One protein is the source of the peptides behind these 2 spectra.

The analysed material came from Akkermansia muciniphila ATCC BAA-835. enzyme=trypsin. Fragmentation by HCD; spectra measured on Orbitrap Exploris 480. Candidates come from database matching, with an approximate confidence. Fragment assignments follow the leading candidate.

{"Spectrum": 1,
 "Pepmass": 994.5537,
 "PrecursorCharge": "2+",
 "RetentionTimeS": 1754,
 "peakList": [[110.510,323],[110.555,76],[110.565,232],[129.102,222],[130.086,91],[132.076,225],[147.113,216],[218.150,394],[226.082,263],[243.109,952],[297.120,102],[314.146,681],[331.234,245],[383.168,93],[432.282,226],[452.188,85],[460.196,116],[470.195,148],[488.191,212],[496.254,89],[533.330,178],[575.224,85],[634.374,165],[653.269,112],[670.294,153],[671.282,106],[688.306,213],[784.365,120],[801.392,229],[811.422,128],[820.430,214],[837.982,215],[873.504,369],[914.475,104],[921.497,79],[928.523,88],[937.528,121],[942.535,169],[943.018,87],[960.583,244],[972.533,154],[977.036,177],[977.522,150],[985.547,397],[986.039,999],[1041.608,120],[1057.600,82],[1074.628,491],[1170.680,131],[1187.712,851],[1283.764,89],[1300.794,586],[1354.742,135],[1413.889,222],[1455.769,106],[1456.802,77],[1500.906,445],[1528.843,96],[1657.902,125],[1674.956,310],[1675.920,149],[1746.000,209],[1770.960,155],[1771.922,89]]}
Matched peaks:
m/z 147.113: y1+
m/z 218.150: y2+
m/z 331.234: y3+
m/z 432.282: y4+
m/z 533.330: y5+
m/z 634.374: y6+
m/z 960.583: y9+
m/z 1074.628: y10+
m/z 1187.712: y11+
m/z 1300.794: y12+
m/z 1413.889: y13+
m/z 1500.906: y14+
m/z 1674.956: y16+
m/z 837.982: y16++
m/z 314.146: b3+
m/z 488.191: b5+
m/z 575.224: b6+
m/z 688.306: b7+
m/z 801.392: b8+
m/z 914.475: b9+
m/z 1455.769: b14+
m/z 1770.960: b17+
m/z 921.497: b18++
m/z 129.102: y1-H2O+
m/z 130.086: y1-NH3+
m/z 1057.600: y10-NH3+
m/z 1170.680: y11-NH3+
m/z 1283.764: y12-NH3+
m/z 297.120: b3-NH3+
m/z 670.294: b7-H2O+
m/z 671.282: b7-NH3+
m/z 784.365: b8-NH3+
m/z 820.430: b16-H2O++
m/z 460.196: a5+
m/z 985.547: prec-H2O++
m/z 986.039: prec-NH3++
m/z 243.109: int(NQ)
Putative IDs:
1. ANQACSLILNGRITTTLAK (confidence 0.99)

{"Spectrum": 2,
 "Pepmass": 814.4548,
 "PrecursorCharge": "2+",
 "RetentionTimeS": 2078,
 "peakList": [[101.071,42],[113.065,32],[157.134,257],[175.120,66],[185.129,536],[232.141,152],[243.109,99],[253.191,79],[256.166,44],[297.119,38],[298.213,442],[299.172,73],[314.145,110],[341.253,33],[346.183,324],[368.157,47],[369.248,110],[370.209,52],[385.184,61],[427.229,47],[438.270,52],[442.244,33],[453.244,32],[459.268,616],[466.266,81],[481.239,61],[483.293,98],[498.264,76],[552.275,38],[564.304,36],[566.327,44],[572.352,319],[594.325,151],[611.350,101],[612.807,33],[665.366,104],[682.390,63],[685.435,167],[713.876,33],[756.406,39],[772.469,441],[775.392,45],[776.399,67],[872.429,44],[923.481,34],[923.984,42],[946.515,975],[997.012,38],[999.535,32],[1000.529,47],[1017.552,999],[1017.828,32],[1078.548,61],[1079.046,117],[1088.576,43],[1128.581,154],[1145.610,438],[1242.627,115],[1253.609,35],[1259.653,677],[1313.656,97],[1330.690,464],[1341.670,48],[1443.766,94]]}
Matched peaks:
m/z 175.120: y1+
m/z 232.141: y2+
m/z 346.183: y3+
m/z 459.268: y4+
m/z 572.352: y5+
m/z 685.435: y6+
m/z 772.469: y7+
m/z 946.515: y8+
m/z 1017.552: y9+
m/z 1145.610: y10+
m/z 1259.653: y11+
m/z 1330.690: y12+
m/z 1443.766: y13+
m/z 185.129: b2+
m/z 298.213: b3+
m/z 369.248: b4+
m/z 483.293: b5+
m/z 611.350: b6+
m/z 682.390: b7+
m/z 442.244: y4-NH3+
m/z 999.535: y9-H2O+
m/z 1000.529: y9-NH3+
m/z 1128.581: y10-NH3+
m/z 564.304: y10-H2O++
m/z 1242.627: y11-NH3+
m/z 1313.656: y12-NH3+
m/z 713.876: y13-NH3++
m/z 466.266: b5-NH3+
m/z 594.325: b6-NH3+
m/z 665.366: b7-NH3+
m/z 157.134: a2+
m/z 341.253: a4+
m/z 243.109: int(NQ)
m/z 299.172: int(LAN)
m/z 314.145: int(ANQ)
m/z 385.184: int(ANQA)
m/z 427.229: int(LANQ)
m/z 101.071: imm Q
Putative IDs:
1. ALLANQAC(pam)SLILNGR (confidence 0.90)

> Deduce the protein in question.
Large ribosomal subunit protein bL17 (rplQ, B2UL54).

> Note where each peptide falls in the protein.
ALLANQACSLILNGR (19-33), ANQACSLILNGRITTTLAK (22-40).

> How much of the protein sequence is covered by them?
The sequence coverage is 22 of 136 residues, equal to 16%.